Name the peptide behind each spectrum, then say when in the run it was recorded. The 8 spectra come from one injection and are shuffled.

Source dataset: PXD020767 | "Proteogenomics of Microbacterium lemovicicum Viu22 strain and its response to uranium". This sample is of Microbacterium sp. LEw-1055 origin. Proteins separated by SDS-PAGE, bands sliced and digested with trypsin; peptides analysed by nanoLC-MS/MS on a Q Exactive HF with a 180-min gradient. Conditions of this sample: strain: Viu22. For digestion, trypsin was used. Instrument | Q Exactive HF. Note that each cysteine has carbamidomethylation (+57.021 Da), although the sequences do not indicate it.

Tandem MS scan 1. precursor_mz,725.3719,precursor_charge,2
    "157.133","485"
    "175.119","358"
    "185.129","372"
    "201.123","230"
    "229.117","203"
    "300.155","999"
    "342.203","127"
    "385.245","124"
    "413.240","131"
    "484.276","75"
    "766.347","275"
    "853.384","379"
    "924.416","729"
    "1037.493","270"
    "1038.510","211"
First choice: AIDLIASGAFSGGDR
Match probability: 99%
Other possibilities: none in contention
Matched peaks: 157.133: a2+; 175.119: y1+; 185.129: b2+; 201.123: internal-ID-CO; 229.117: internal-ID; 300.155: b3+; 342.203: internal-IDL; 385.245: a4+; 413.240: b4+; 766.347: y8+; 853.384: y9+; 924.416: y10+; 1037.493: y11+
Eluted at 77.9 min

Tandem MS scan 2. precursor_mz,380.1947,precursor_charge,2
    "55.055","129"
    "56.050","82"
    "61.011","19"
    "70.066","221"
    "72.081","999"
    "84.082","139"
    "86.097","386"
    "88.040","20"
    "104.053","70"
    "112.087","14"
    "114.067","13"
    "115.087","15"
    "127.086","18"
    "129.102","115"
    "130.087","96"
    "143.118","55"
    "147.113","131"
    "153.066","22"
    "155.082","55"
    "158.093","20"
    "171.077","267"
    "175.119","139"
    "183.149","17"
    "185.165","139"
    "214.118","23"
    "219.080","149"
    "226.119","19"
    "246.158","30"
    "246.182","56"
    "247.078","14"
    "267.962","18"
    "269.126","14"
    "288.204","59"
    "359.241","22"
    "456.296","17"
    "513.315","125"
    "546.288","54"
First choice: DMGPIAR
Match probability: 99%
Other possibilities: none in contention
Matched peaks: 70.066: P immonium; 86.097: L/I immonium; 88.040: a1+; 104.053: M immonium; 112.087: R-NH3 immonium; 158.093: y1-NH3+; 175.119: y1+; 219.080: a2+; 246.158: y2+; 247.078: b2+; 359.241: y3+; 456.296: y4+; 513.315: y5+
Eluted at 30.6 min

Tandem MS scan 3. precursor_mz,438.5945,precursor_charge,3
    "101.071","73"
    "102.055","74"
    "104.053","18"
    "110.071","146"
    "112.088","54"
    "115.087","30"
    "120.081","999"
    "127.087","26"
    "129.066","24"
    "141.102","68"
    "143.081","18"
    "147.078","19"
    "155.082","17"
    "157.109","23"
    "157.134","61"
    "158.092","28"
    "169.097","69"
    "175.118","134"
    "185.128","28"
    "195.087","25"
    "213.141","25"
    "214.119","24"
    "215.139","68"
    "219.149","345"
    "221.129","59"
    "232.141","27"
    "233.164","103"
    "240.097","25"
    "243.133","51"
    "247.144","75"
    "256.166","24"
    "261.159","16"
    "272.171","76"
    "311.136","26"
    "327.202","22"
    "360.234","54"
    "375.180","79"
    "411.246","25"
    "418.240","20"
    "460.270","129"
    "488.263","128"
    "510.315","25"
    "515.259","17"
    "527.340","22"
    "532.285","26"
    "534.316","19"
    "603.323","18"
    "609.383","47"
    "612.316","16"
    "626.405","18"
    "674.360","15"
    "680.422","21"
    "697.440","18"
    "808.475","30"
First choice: VFLEQAVVRPR
Match probability: 99%
Other possibilities: none in contention
Matched peaks: 101.071: Q immonium; 102.055: E immonium; 112.088: R-NH3 immonium; 120.081: F immonium; 157.109: y1-H2O+; 158.092: y1-NH3+; 175.118: y1+; 215.139: internal-LE-CO; 219.149: a2+; 233.164: internal-FL-CO; 243.133: internal-LE; 247.144: b2+; 261.159: internal-FL; 272.171: y2+; 360.234: b3+; 411.246: y3-NH3+; 510.315: y4-NH3+; 527.340: y4+; 534.316: y9++; 609.383: y5-NH3+; 626.405: y5+; 680.422: y6-NH3+; 697.440: y6+; 808.475: y7-NH3+
Looks chimeric with: IAAALAEAANSGVR (3+), giving 185.128: b2+; 256.166: b3+; 327.202: b4+; 418.240: y4+; 532.285: y5+; 603.323: y6+; 674.360: y7+
Eluted at 49.6 min

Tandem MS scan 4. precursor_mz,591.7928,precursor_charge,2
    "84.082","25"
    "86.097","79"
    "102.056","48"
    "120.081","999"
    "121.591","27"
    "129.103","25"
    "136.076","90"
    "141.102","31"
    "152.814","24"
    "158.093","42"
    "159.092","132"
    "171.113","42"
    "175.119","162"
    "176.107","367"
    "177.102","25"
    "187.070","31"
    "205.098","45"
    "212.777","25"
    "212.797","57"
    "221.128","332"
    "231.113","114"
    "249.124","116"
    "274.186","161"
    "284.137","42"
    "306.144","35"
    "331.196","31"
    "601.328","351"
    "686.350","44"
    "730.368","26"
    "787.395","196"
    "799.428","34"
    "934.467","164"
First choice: FTFGEPLSER
Match probability: 99%
Other possibilities: none in contention
Matched peaks: 86.097: L/I immonium; 102.056: E immonium; 120.081: F immonium; 158.093: y1-NH3+; 175.119: y1+; 177.102: internal-FG-CO; 187.070: internal-GE; 205.098: internal-FG; 221.128: a2+; 231.113: b2-H2O+; 249.124: b2+; 306.144: internal-TFG; 601.328: y5+; 730.368: y6+; 787.395: y7+; 934.467: y8+
Eluted at 68.8 min

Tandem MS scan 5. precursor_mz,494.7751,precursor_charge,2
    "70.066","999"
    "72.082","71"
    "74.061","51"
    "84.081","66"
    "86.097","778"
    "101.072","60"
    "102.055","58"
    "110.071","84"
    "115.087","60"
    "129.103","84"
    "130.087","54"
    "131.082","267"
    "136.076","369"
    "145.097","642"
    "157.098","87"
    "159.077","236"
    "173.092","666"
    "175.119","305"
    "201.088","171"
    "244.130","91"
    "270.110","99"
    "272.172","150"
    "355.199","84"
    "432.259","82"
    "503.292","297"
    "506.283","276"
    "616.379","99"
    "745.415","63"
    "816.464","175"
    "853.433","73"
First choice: TAAEIAGSLR
Match probability: 99%
Other possibilities: none in contention
Matched peaks: 74.061: a1+; 86.097: L/I immonium; 102.055: E immonium; 145.097: a2+; 173.092: b2+; 175.119: y1+; 201.088: internal-AE; 244.130: b3+; 432.259: y4+; 503.292: y5+; 616.379: y6+; 745.415: y7+; 816.464: y8+
Eluted at 37.5 min

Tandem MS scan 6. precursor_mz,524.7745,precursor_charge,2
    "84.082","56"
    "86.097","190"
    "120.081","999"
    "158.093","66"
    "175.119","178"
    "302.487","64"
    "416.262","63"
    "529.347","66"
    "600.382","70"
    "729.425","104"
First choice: DGFEALAGLR
Match probability: 99%
Other possibilities: none in contention
Matched peaks: 86.097: L/I immonium; 120.081: F immonium; 158.093: y1-NH3+; 175.119: y1+; 416.262: y4+; 529.347: y5+; 600.382: y6+; 729.425: y7+
Eluted at 83.0 min

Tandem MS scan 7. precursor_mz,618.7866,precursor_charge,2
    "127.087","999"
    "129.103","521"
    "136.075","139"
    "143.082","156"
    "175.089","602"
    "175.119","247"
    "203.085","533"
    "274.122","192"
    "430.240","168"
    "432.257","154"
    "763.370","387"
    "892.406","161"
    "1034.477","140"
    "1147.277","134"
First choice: AMAAEGFESPAR
Match probability: 99%
Other possibilities: none in contention
Matched peaks: 143.082: internal-AA; 175.089: a2+; 175.119: y1+; 203.085: b2+; 274.122: b3+; 430.240: y4+; 763.370: y7+; 892.406: y8+
Eluted at 40.9 min

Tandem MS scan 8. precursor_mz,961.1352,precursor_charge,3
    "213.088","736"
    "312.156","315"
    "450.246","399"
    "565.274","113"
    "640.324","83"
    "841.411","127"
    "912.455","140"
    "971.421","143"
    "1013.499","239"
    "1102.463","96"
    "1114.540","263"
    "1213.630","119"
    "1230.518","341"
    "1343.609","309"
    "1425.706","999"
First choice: GFANIHESDMQLIPDVTTAYLDQFR
Match probability: 99%
Other possibilities: none in contention
Matched peaks: 213.088: internal-PD; 312.156: b6-NH3++; 450.246: y3+; 565.274: y4+; 640.324: b6+; 841.411: y6+; 912.455: y7+; 971.421: b9+; 1013.499: y8+; 1102.463: b10+; 1114.540: y9+; 1213.630: y10+; 1230.518: b11+; 1343.609: b12+; 1425.706: y12+
Eluted at 115.9 min